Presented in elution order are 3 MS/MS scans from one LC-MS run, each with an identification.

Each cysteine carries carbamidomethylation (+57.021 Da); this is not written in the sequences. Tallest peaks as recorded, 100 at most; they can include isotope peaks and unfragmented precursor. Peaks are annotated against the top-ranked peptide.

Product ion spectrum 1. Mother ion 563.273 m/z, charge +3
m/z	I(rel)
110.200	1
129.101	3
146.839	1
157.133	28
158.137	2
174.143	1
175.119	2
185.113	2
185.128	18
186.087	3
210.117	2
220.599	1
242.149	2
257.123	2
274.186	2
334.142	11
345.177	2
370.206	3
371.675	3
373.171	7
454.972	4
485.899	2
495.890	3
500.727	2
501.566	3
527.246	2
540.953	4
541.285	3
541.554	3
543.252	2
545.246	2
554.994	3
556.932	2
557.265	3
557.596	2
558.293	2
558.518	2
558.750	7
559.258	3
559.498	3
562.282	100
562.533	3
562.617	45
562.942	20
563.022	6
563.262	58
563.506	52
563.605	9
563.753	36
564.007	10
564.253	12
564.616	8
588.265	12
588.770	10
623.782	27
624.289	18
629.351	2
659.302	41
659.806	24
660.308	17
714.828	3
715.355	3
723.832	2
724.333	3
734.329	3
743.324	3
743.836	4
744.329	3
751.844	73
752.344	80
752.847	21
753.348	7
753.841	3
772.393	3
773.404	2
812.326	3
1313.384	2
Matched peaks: a2 = 157.133; a2 isotope = 158.137; y1 = 175.119; b2 = 185.128; int. GQ = 186.087; b3 = 242.149; int. GQA = 257.123; b4 = 370.206; y15+++ = 501.566; precursor-H2O+++ = 556.932; precursor-NH3+++ = 557.265; precursor-NH3+++ isotope = 557.596; y11++ = 588.265; y11++ isotope = 588.770; y12++ = 623.782; y12++ isotope = 624.289; y13++ = 659.302; y13++ isotope = 659.806; y13++ 2nd isotope = 660.308; y15-NH3++ = 743.324; y15++ = 751.844; y15++ isotope = 752.344; y15++ 2nd isotope = 752.847; y15++ 3rd isotope = 753.348; y7 = 772.393; y7 isotope = 773.404
Call: ALGQAASDNSGPEDAKR isolated at M+1
Probability correct: 90%
PTMs: none
Residues the ladder does not order: A1-L2, S7-S10, G11-K16

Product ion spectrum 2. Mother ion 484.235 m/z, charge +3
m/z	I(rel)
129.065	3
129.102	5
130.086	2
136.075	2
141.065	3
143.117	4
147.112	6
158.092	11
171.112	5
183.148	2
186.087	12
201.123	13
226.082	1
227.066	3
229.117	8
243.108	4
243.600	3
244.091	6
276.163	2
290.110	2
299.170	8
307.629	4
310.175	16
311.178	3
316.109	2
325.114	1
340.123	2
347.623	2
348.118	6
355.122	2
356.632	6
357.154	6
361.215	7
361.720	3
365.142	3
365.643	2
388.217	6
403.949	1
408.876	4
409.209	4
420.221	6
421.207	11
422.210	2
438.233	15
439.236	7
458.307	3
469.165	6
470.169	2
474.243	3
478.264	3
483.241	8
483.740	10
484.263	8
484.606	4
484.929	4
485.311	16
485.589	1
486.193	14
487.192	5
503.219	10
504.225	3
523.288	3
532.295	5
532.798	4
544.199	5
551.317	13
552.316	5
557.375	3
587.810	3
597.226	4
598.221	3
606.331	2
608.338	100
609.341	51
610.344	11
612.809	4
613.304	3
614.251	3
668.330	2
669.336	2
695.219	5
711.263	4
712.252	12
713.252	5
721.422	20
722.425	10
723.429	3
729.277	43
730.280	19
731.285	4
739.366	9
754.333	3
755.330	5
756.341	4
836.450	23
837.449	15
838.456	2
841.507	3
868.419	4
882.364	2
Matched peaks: int. AG = 129.065; y1-H2O = 129.102; y1-NH3 = 130.086; imm Y = 136.075; int. LG-CO = 143.117; y1 = 147.112; a2 = 158.092; int. LG = 171.112; b2 = 186.087; int. DL-CO = 201.123; b3-NH3 = 226.082; int. DL = 229.117; b3 = 243.108; int. NE = 244.091; y4++ = 276.163; int. GIQ = 299.170; y2 = 310.175; y2 isotope = 311.178; b4-NH3 = 340.123; b4 = 357.154; y6++ = 361.215; y6++ isotope = 361.720; y3-H2O = 420.221; y3-NH3 = 421.207; y11+++ = 422.210; y3 = 438.233; y3 isotope = 439.236; b5-NH3 = 469.165; b5-NH3 isotope = 470.169; y8-NH3++ = 474.243; b5 = 486.193; b5 isotope = 487.192; y4 = 551.317; y4 isotope = 552.316; b6-NH3 = 597.226; y5 = 608.338; y5 isotope = 609.341; y5 2nd isotope = 610.344; b6 = 614.251; y12++ = 668.330; b7-H2O = 711.263; b7-NH3 = 712.252; b7-NH3 isotope = 713.252; y6 = 721.422; y6 isotope = 722.425; y6 2nd isotope = 723.429; b7 = 729.277; b7 isotope = 730.280; b7 2nd isotope = 731.285; y7 = 836.450; y7 isotope = 837.449; y7 2nd isotope = 838.456; b9-NH3 = 882.364
Call: NAGNEQDLGIQYK isolated at M+1
Probability correct: 90%
PTMs: none
Protein match: Catenin alpha-1 (CTNNA1, P35221)
Residues the ladder does not order: none

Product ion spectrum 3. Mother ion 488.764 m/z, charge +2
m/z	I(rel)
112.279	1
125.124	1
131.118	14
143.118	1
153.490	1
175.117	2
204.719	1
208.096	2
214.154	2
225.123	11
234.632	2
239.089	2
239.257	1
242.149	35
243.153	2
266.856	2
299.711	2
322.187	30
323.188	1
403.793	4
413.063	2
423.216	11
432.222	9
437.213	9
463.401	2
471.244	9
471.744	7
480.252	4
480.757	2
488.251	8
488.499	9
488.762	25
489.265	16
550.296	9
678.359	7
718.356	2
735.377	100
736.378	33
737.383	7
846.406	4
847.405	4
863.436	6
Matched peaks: y1 = 175.117; a2 = 214.154; b2-NH3 = 225.123; b2 = 242.149; b2 isotope = 243.153; y2 = 322.187; y2 isotope = 323.188; y7-H2O++ = 423.216; y7++ = 432.222; y3 = 437.213; precursor-NH3++ = 480.252; precursor-NH3++ isotope = 480.757; precursor++ = 488.762; precursor++ isotope = 489.265; y4 = 550.296; y5 = 678.359; y6-NH3 = 718.356; y6 = 735.377; y6 isotope = 736.378; y6 2nd isotope = 737.383; y7-NH3 = 846.406; y7 = 863.436
Call: LQGQLDFR
Probability correct: 99%
PTMs: none
Protein match: Toll-like receptor 1 (TLR1, Q15399)
Residues the ladder does not order: none

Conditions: Origin (species): Homo sapiens. The peptides result from digestion with trypsin. Fragmentation method: HCD.